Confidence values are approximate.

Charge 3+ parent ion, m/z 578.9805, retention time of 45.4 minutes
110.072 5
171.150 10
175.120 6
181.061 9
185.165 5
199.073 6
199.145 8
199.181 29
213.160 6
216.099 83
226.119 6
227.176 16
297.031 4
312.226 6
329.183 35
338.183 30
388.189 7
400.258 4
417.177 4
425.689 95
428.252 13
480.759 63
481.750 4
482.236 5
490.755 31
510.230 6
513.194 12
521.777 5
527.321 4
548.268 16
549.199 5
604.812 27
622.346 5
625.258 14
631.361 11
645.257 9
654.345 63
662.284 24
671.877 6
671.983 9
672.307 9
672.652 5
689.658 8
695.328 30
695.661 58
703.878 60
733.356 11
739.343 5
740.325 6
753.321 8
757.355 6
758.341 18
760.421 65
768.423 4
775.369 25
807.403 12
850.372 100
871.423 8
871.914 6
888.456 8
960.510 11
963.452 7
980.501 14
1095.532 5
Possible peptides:
#1 SQLVVLDPDHPLM(+15.99)VR 0.99
Elemental formula: C76H127N21O23S | Source protein: Coiled-coil domain-containing protein 40 (CCDC40, Q4G0X9) | Taxon: Homo sapiens | Neutral mass: 1733.920 Da | Stretches of unproven order: S1-Q2, P8-D9, P11-V14
Fragment annotation:
m/z 110.072: imm. H
m/z 175.120: y1
m/z 199.073: b2-NH3
m/z 216.099: b2
m/z 329.183: b3
m/z 400.258: a4
m/z 428.252: b4
m/z 481.750: y8-H2O++
m/z 490.755: y8++
m/z 527.321: b5
m/z 548.268: y9++
m/z 604.812: y10++
m/z 622.346: y11-CH4SO++
m/z 631.361: y5
m/z 654.345: y11++
m/z 671.877: y12-CH4SO++
m/z 703.878: y12++
m/z 760.421: y13++
m/z 768.423: y6
m/z 980.501: y8
m/z 1095.532: y9

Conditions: The origin of the sample is Homo sapiens. Spectra were acquired by HCD fragmentation.